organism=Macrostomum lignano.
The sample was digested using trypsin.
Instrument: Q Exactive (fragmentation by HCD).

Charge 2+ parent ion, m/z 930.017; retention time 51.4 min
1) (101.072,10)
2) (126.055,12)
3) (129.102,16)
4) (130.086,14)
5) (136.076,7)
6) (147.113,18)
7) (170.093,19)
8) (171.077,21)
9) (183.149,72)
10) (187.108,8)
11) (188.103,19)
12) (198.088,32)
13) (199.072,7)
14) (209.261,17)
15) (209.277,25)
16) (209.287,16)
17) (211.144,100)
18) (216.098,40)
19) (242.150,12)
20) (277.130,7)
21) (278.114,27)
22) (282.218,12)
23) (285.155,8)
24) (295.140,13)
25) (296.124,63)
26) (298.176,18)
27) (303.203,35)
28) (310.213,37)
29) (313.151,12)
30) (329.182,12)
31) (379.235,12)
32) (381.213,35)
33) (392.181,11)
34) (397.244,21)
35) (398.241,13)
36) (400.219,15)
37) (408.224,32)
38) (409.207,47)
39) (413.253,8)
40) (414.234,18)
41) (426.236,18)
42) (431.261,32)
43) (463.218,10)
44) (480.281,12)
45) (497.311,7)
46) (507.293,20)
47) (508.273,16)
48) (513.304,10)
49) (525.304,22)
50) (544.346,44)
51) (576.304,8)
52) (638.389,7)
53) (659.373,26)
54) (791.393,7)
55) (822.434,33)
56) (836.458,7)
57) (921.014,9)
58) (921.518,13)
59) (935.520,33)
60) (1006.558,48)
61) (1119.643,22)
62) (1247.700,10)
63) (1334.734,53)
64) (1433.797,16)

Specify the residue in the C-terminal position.
Lysine, symbol K.

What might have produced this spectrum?
QSPLVSQLALYDIQGVK
ID confidence: high
Alternatives: none close

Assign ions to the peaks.
101.072: a1
129.102: y1-H2O
130.086: y1-NH3
136.076: Y immonium
147.113: y1
183.149: int. PL-CO
187.108: int. VS
188.103: a2
198.088: b2-H2O
199.072: b2-NH3
211.144: int. PL
216.098: b2
242.150: int. QL
285.155: a3
295.140: b3-H2O
296.124: b3-NH3
298.176: int. SPL
303.203: y3
310.213: int. PLV
313.151: b3
329.182: int. SQL
392.181: int. LYD
397.244: int. SPLV
398.241: a4
400.219: int. SQLA
408.224: b4-H2O
409.207: b4-NH3
413.253: y4-H2O
414.234: y4-NH3
426.236: b4
431.261: y4
463.218: int. ALYD
497.311: a5
507.293: b5-H2O
508.273: b5-NH3
525.304: b5
544.346: y5
638.389: int. PLVSQL
659.373: y6
822.434: y7
836.458: b8-NH3
921.014: prec-H2O²⁺
921.518: prec-H2O²⁺ M+1
935.520: y8
1006.558: y9
1119.643: y10
1247.700: y11
1334.734: y12
1433.797: y13

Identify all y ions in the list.
y1, y3, y4, y5, y6, y7, y8, y9, y10, y11, y12 and y13.